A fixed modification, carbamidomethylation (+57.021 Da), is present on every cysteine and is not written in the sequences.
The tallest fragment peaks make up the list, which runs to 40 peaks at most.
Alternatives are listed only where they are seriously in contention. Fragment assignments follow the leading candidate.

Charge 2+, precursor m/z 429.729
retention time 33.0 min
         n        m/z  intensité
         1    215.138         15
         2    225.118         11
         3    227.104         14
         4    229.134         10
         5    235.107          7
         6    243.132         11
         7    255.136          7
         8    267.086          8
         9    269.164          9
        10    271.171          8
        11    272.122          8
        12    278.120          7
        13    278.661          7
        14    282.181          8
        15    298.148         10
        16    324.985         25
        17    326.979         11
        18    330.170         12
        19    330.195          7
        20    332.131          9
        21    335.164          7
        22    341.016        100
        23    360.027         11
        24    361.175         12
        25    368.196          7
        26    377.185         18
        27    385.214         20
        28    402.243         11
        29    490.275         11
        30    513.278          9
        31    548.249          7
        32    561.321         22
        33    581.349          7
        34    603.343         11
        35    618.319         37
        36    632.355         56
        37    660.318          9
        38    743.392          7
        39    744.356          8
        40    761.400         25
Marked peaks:
| m/z | ion |
|---|---|
| 490.275 | y(4) |
| 561.321 | y(5) +A |
| 632.355 | y(6) +A |
| 761.400 | y(7) +E |
| 227.104 | b(2) +PE |
| 229.134 | y(2)-NH3 |
| 743.392 | y(7)-H2O |
Proposed peptide: PEAALMAR 99%
Mods: none
Calculated mass: 857.4429 Da
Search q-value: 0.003
Neutral mass: 857.443 Da
Residues the ladder does not order: L5-R8

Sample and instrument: Organism: Arabidopsis thaliana. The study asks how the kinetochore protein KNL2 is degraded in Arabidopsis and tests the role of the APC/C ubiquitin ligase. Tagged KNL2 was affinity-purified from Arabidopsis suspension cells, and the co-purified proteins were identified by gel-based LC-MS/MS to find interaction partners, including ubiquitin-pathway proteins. Experimental condition: extract: IgG bead affinity purification, in-gel tryptic digest. Cleaved with trypsin. The peptides were measured on maXis.